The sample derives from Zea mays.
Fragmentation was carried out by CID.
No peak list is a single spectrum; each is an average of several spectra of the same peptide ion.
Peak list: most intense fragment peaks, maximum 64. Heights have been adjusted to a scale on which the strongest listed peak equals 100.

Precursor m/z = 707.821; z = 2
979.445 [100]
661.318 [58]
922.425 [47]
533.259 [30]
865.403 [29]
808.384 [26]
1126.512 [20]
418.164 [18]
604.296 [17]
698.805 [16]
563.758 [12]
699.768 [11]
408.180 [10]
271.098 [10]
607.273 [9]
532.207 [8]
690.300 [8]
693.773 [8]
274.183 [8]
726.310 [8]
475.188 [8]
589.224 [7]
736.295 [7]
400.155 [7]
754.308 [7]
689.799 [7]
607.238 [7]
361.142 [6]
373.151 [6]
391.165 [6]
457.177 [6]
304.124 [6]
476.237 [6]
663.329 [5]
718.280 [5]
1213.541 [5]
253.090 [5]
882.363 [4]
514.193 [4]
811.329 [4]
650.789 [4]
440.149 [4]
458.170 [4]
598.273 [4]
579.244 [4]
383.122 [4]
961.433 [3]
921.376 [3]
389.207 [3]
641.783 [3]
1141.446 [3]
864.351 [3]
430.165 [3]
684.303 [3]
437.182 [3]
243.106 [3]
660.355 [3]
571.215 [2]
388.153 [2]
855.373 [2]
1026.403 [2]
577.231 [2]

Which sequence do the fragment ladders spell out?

Neutral mass 1413.627 Da (precursor m/z 707.821, 2+).

y series, read from the C-terminus, starting from water plus a proton (19.018):
y2 274.183: +255.165 = a gap that could be R + V
y3 389.207: +115.024 = D
y4 476.237: +87.030 = S
y5 533.259: +57.022 = G
y6 604.296: +71.037 = A
y7 661.318: +57.022 = G
y8 808.384: +147.066 = F
y9 865.403: +57.019 = G
y10 922.425: +57.022 = G
y11 979.445: +57.020 = G
y12 1126.512: +147.067 = F
y13 1213.541: +87.029 = S
Taking the last y ion from MH+ leaves 201.09 = a gap that could be N + S

b series | from N-terminus | start H+ (1.007):
b 607.238: +606.231 = a gap (residues unknown)
b 754.308: +147.070 = F
b 811.329: +57.021 = G
b 882.363: +71.034 = A
b 1026.403: +144.040 = a gap that could be G + S
b 1141.446: +115.043 = D
MH+ less water exceeds the last b ion by 255.18, corresponding to a gap that could be R + V

So far the sequence reads [201.09 Da]SFGGGFGAGSD[255.165 Da], with masses in place of the unread parts.

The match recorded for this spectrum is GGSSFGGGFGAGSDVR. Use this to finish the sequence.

Gap 201.09 -> GGS (201.075)
Gap 255.165 -> VR (255.170)
The whole peptide comes to 1413.627 Da, against 1413.627 measured.

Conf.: 99%
Fragment matches:
- b4-H2O, 271.098
- y2, 274.183
- y3, 389.207
- b5-H2O, 418.164
- b6-H2O, 475.188
- y4, 476.237
- b7-H2O, 532.207
- y5, 533.259
- y12++, 563.758
- a8, 579.244
- b8-H2O, 589.224
- y13-H2O++, 598.273
- y6, 604.296
- b8, 607.238
- y13++, 607.273
- y14-H2O++, 641.783
- y14++, 650.789
- y7, 661.318
- precursor-H2O++, 698.805
- a9, 726.310
- b9-H2O, 736.295
- b9, 754.308
- y8, 808.384
- b10, 811.329
- b11-H2O, 864.351
- y9, 865.403
- b11, 882.363
- b12-H2O, 921.376
- y10, 922.425
- y11-H2O, 961.433
- y11, 979.445
- b13, 1026.403
- y12, 1126.512
- b14, 1141.446
- y13, 1213.541